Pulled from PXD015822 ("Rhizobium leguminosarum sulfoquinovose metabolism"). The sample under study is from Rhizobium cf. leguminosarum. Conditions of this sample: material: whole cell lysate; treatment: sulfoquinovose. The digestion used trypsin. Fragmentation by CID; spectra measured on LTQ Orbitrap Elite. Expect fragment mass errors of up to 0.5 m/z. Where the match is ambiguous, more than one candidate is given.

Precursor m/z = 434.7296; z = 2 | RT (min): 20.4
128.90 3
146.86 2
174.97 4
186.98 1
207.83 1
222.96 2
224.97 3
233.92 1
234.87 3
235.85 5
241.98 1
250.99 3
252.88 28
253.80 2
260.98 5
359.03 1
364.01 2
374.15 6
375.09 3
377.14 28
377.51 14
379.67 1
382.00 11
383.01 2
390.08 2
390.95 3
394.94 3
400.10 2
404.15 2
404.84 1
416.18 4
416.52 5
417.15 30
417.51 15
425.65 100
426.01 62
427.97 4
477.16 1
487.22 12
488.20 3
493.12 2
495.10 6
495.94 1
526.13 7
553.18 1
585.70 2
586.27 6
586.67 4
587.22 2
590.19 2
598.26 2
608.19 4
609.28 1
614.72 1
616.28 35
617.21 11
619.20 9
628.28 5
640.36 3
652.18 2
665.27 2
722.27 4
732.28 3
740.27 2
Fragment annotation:
260.98  y_3 +GGK
374.15  y_4 +L
487.22  y_5 +I
616.28  y_6 +E
377.14  y_7 2+ +H
252.88  b_2 +DH
382.00  b_3 +E
495.10  b_4 +I
608.19  b_5 +L
665.27  b_6 +G
722.27  b_7 +G
128.90  y_1-H2O
364.01  b_3-H2O
590.19  b_5-H2O
224.97  a_2
425.65  p-H2O 2+
383.01  b_3 isotope
488.20  y_5 isotope
495.94  b_4 isotope
609.28  b_5 isotope
617.21  y_6 isotope
Match: DHEILGGK
Chance of being right: 99%
Monoisotopic mass: 867.4450 Da
Intensity explained: 54%
Bonds covered: 7 of 7
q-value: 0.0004
Measured neutral mass: 867.445 Da